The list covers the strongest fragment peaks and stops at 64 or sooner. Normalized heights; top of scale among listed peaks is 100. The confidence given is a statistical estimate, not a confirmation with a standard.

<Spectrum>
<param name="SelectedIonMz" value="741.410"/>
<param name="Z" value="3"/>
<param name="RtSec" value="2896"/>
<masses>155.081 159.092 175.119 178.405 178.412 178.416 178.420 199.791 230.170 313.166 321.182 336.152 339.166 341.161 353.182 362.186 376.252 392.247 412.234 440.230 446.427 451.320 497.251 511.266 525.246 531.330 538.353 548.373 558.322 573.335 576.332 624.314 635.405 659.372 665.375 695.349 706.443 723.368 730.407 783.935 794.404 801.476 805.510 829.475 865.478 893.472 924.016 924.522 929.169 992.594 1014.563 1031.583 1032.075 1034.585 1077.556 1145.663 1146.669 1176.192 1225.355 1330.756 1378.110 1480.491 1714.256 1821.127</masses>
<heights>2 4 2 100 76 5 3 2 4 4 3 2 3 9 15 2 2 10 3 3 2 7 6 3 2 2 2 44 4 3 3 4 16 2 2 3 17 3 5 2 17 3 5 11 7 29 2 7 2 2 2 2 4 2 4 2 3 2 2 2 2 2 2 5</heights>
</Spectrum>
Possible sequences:
1. [TMTpro]-SPSM[Oxidation]AVPSPGWVASPK[TMTpro] [99%]
Chemical formula: C88[13C]14H162N20[15N]4O28S
Theoretical neutral mass: 2221.2062 Da
Matched intensity: 45%
Cleavages seen: 11 of 15
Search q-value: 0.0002
Protein's organism: Homo sapiens
Precursor neutral mass: 2221.208 Da
Order taken from the database: P2-S3, P7-S8, P9-W11
Interpreted peaks: 159.092 [W immonium], 339.166 [internal-PSPG], 341.161 [internal-PGW], 392.247 [b1], 440.230 [internal-PGWV], 451.320 [y1], 511.266 [internal-PGWVA], 525.246 [internal-PSPGW], 548.373 [y2], 558.322 [b3-H2O], 573.335 [y8(2+)], 576.332 [b3], 624.314 [internal-PSPGWV], 635.405 [y3], 659.372 [b4-CH4SO], 665.375 [y10(2+)], 706.443 [y4], 723.368 [b4], 730.407 [b5-CH4SO], 794.404 [b5], 805.510 [y5], 829.475 [b6-CH4SO], 865.478 [a6], 893.472 [b6], 1031.583 [y7-NH3], 1077.556 [b8], 1145.663 [y8], 1146.669 [y8+i]

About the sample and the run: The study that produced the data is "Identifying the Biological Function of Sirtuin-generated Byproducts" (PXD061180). The biological source of the sample is Homo sapiens. Conditions of this sample: strain: HCT116; material: cell lysate; extract: soluble fraction after 48-58 °C heat gradient; multiplexed treatments: water control, O-acetyl-ADP-ribose, ADP-ribose, nicotinamide, NAD, AMP (1 mM each). Proteins were digested with trypsin. Run on Orbitrap Fusion Lumos, fragmented with HCD.